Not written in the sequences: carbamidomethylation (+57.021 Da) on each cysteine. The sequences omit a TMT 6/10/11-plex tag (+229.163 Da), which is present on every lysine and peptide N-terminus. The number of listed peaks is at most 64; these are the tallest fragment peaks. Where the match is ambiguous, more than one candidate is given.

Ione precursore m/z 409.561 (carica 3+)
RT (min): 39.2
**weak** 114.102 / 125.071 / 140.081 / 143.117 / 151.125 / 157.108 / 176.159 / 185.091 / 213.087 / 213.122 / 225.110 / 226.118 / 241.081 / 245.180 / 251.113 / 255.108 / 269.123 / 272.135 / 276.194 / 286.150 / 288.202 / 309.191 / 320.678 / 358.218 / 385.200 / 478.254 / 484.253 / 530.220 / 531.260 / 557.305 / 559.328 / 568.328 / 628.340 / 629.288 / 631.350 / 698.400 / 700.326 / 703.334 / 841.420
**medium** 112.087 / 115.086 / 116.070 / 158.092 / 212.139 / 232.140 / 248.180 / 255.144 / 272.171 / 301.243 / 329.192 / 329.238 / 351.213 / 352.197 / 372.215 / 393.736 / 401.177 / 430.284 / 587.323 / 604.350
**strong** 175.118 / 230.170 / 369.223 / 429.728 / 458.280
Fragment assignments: 175.118 [y1], 272.171 [y2], 369.223 [y3], 484.253 [y4], 320.678 [y5++], 385.200 [y6++], 329.238 [b1], 458.280 [b2], 587.323 [b3], 372.215 [b4++], 429.728 [b5++], 478.254 [b6++], 157.108 [y1-H2O], 158.092 [y1-NH3], 255.144 [y2-NH3], 351.213 [y3-H2O], 352.197 [y3-NH3], 841.420 [b5-NH3], 301.243 [a1], 430.284 [a2], 559.328 [a3], 185.091 [internal DP-CO], 213.087 [internal DP], 272.135 [internal RD], 286.150 [internal ER], 401.177 [internal ERD], 530.220 [internal EERD], 112.087 [imm(R-NH3)], 230.170 [cleaved tag]
Candidate peptides:
1. VEERDPPR (prob. 99%)
Matched intensity: 68%; Bond coverage: 7 of 7; Organism: Homo sapiens; Order not shown by the fragments: none

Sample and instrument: The origin of the sample is Homo sapiens. Sample conditions: strain: MIA PaCa-2; material: cells. The enzyme used for digestion was trypsin. Mass spectrometer: Q Exactive.